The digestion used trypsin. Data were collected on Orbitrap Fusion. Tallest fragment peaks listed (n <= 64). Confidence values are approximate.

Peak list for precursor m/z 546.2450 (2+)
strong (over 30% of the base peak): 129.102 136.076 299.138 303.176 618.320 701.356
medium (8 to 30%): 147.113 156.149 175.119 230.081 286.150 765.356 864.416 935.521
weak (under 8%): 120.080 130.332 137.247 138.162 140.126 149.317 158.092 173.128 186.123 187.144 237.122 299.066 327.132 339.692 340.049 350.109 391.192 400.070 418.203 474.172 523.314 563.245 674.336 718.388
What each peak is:
136.08,imm(Y)
158.09,y(1)-NH3
175.12,y(1)
286.15,y(2)-NH3
299.14,a(2)
303.18,y(2)
327.13,b(2)
418.20,y(3)
474.17,b(3)
618.32,y(5)
701.36,y(6)-CH4SO
765.36,y(6)
864.42,y(7)-CH4SO
Match: YYM(+15.99)SLDQR (99%)
Explained intensity: 68%